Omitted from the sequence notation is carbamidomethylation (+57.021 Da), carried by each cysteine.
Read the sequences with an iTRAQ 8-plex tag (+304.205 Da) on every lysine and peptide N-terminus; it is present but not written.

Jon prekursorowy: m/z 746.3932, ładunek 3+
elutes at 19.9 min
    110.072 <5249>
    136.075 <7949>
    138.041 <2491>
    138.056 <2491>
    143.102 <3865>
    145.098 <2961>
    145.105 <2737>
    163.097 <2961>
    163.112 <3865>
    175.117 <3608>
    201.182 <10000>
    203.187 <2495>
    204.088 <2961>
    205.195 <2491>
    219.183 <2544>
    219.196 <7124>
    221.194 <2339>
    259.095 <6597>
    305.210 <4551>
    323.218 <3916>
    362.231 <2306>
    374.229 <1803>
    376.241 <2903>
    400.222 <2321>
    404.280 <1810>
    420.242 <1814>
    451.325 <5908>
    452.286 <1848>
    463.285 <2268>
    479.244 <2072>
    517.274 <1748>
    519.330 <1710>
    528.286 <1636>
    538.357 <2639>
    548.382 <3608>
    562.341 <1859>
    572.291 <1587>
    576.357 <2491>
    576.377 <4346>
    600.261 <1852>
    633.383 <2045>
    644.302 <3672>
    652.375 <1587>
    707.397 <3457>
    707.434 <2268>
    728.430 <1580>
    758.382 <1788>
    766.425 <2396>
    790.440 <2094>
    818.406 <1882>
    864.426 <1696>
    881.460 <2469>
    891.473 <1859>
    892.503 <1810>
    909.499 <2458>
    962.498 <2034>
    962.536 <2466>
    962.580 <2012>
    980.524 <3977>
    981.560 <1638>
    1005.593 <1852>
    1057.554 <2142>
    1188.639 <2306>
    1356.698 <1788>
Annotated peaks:
y4	652.375
y5	766.425
y6	881.460
b2	463.285
b3	576.357
b4	707.397
b6	909.499
b7	980.524
b10	1356.698
y6-NH3	864.426
y7-H2O	962.498
b5-H2O	790.440
b6-H2O	891.473
b7-H2O	962.536
Imm-Y	136.075
whole tag	305.210
Plausible peptides:
1. SALMTTAYNVDNSGGK (99%)
Formula: C81[13C]14H157N25[15N]2O32S; Share of listed intensity explained: 25%; Bonds covered: 8 of 15; Residues the ladder does not order: S1-A2, Y8-V10, S13-K16

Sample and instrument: The sample was prepared from Arachis hypogaea. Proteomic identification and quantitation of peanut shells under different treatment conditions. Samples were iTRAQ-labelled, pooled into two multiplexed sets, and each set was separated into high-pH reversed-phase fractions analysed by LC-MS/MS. Recorded for this sample: run type: fraction series; material: shell; extract: high-pH reversed-phase peptide fraction; itraq channels: mixed treatment conditions. The protease used was trypsin. MS/MS acquired on TripleTOF 5600.